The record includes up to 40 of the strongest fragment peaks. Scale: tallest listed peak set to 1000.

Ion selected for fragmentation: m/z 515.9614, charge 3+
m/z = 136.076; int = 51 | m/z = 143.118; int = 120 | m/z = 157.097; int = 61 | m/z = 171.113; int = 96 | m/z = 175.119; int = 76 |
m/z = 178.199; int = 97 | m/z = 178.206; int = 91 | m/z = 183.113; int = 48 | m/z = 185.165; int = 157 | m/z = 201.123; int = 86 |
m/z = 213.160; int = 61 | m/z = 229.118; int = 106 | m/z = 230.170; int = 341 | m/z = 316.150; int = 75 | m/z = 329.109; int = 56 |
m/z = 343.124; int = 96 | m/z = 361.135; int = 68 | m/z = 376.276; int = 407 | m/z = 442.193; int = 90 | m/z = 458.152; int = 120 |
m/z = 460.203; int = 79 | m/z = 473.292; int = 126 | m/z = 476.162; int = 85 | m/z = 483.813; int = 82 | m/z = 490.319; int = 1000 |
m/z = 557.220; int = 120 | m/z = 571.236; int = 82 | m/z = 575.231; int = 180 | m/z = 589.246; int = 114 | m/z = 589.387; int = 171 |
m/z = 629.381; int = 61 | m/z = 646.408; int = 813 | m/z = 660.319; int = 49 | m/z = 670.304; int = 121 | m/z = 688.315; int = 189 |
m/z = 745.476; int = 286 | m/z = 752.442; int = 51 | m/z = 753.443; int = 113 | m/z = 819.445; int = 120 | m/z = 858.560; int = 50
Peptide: IDSGSEVIVGVNK[TMT6plex], 99%
PTMs: a TMT 6/10/11-plex tag on K13; Elemental formula: C64[13C]4H117N16[15N]O23; Mass error: +0.7 ppm; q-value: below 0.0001; Neutral mass: 1544.862 Da
Interpreted peaks:
  376.276 y1
  490.319 y2
  589.387 y3
  646.408 y4
  745.476 y5
  858.560 y6
  229.118 b2
  316.150 b3
  460.203 b5
  589.246 b6
  688.315 b7
  473.292 y2-NH3
  629.381 y4-NH3
  442.193 b5-H2O
  571.236 b6-H2O
  670.304 b7-H2O
  201.123 a2
  660.319 a7
  157.097 internal VG
  185.165 internal VI-CO
  213.160 internal VI
  361.135 internal SGSE
  230.170 cleaved tag

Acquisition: Sample species: Mus musculus. Sample details: run type: fraction series; material: liver; genotype: Hlcs floxed; time: 24 h fasted; tmt mix: eGFP-injected control and iCre-injected Hlcs liver knockout; fraction: 21. Protease: trypsin. Precursors were fragmented using HCD; instrument: Orbitrap Fusion Lumos.